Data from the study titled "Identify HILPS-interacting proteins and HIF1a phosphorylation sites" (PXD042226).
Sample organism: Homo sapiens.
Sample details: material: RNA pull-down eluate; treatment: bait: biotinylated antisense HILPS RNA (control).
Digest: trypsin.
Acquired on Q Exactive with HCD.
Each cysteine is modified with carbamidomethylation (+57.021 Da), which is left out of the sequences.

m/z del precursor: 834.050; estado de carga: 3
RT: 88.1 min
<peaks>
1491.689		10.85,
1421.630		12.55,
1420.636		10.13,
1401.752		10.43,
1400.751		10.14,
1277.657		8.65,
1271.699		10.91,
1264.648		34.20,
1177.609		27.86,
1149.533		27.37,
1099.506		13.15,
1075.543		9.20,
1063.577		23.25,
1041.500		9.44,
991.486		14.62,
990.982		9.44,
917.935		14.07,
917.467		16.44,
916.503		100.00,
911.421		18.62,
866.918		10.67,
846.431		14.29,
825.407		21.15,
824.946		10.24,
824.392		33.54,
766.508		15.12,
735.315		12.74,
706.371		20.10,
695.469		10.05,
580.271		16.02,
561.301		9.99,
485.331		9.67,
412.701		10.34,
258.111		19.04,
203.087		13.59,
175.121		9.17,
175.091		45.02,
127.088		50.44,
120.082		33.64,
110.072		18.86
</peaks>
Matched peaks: a2 = 175.091 | Imm-F = 120.082 | y8 = 824.392 | y21++ = 1149.533 | Imm-H = 110.072 | y9 = 911.421 | y6 = 580.271 | y18++ isotope = 991.486 | b2 = 203.087 | y13 isotope = 1421.630 | y14 = 1491.689 | y16++ = 866.918 | y8++ = 412.701 | y13 = 1420.636 | y18++ = 990.982 | y19++ = 1041.500 | y1 = 175.121
First choice: AMTDTFTLQAHD[-18.0106]QFSPFSSSSGR 0.35
Precursor neutral mass: 2499.128 Da